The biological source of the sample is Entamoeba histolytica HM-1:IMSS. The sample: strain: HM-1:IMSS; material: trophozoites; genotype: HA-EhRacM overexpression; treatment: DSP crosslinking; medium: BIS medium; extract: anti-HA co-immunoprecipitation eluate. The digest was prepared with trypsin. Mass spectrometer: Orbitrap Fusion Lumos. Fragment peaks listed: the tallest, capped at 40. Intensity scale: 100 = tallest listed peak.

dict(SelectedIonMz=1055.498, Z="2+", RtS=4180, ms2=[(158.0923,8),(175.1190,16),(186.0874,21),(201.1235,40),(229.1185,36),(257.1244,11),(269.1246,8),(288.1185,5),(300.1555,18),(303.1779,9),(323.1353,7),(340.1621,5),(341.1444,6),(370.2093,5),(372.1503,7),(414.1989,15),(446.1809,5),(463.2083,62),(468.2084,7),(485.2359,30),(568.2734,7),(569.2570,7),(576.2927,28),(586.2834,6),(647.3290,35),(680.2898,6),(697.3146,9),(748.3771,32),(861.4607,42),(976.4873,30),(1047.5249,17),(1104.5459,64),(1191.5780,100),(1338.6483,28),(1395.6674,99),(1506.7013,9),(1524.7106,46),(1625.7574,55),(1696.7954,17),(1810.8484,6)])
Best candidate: DIANATEGFSGADLTAIC(+57.02)QR (99%)
Molecular formula: C87H140N26O33S
Calculated mass: 2108.9797 Da
Matched intensity: 96%
Protein: Cell division cycle protein 48, putative (EHI_045120, C4LTC5)
Protein positions: 661-680
Taxon: Entamoeba histolytica
Identified fragments:
y1-NH3	158.0923
y1	175.1190
internal-AN	186.0874
a2	201.1235
b2	229.1185
internal-ANA	257.1244
internal-TEG	288.1185
b3	300.1555
y2	303.1779
internal-IANA	370.2093
b4	414.1989
y3-NH3	446.1809
y3	463.2083
b5-NH3	468.2084
b5	485.2359
b6-H2O	568.2734
b6-NH3	569.2570
y4	576.2927
b6	586.2834
y5	647.3290
b7-H2O	697.3146
y6	748.3771
y7	861.4607
y8	976.4873
y9	1047.5249
y10	1104.5459
y11	1191.5780
y12	1338.6483
y13	1395.6674
y14-H2O	1506.7013
y14	1524.7106
y15	1625.7574
y16	1696.7954
y17	1810.8484